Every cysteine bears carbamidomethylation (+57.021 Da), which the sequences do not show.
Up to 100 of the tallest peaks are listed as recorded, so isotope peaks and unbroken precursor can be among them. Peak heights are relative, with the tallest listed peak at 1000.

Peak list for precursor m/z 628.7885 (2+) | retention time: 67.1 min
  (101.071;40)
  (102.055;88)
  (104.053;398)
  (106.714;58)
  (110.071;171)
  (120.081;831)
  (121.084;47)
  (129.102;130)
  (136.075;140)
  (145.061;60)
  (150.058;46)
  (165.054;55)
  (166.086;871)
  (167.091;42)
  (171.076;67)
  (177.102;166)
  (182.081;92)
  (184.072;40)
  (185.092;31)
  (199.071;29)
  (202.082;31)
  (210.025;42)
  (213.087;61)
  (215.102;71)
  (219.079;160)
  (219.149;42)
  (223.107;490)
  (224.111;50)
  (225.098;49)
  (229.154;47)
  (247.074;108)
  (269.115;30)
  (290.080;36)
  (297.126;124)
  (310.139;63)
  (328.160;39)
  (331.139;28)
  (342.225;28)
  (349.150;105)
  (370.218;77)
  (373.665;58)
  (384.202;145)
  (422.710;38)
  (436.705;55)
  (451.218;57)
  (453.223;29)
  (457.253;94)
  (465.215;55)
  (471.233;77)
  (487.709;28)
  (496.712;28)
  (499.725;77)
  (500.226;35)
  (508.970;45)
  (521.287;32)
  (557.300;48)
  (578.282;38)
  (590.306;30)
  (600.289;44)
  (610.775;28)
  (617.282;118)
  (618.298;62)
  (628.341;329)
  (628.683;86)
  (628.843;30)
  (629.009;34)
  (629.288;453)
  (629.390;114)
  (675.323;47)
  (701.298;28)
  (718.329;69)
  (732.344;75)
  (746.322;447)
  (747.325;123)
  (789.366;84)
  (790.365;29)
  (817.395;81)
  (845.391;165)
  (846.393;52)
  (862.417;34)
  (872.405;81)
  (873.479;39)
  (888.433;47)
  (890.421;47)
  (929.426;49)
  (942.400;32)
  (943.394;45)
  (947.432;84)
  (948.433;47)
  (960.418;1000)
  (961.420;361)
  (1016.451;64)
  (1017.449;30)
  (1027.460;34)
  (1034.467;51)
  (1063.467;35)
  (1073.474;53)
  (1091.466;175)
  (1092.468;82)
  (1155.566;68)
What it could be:
- VFHSFGGGTGSGF (99%)
Mods: none
Calculated mass: 1255.5622 Da
Mass error: +0.2 ppm
Intensity explained: 37%
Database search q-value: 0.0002
Stretches of unproven order: V1-H3
Annotation: imm(H) at 110.071, imm(F) at 120.081, imm(F) M+1 at 121.084, y(1) at 166.086, y(1) M+1 at 167.091, internal-GSG-H2O at 184.072, internal-GSG at 202.082, a(2) at 219.149, y(2) at 223.107, y(2) M+1 at 224.111, y(3) at 310.139, y(4)-H2O at 349.150, b(3) at 384.202, b(9)-H2O++ at 436.705, b(4)-H2O at 453.223, b(10)-H2O++ at 465.215, b(4) at 471.233, y(11)-H2O++ at 496.712, a(5) at 590.306, b(5)-H2O at 600.289, b(5) at 618.298, b(6) at 675.323, b(7) at 732.344, b(8) at 789.366, b(8) M+1 at 790.365, a(9) at 862.417, b(9)-H2O at 872.405, b(9) at 890.421, b(10)-H2O at 929.426, b(10) at 947.432, b(10) M+1 at 948.433, b(11)-H2O at 1016.451, b(11)-H2O M+1 at 1017.449, b(11) at 1034.467, b(12)-H2O at 1073.474
Likely also present: RNVSCEVDMF (2+, m/z 628.77): y(2) at 297.126, b(3) at 370.218, b(4) at 457.253, b(5) at 617.282, b(6) at 746.322, b(7) at 845.391, b(8) at 960.418

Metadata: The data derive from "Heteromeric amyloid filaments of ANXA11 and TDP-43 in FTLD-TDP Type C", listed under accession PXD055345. The sample was sourced from Homo sapiens. Sample details: material: prefrontal cortex, sarkosyl-insoluble filament extract; clinical group: FTLD-TDP type C; extract: sarkosyl-insoluble, chymotrypsin digest; fraction: 1. Proteins were proteolysed with chymotrypsin. Fragmentation was carried out by HCD, with Q Exactive Plus as the instrument.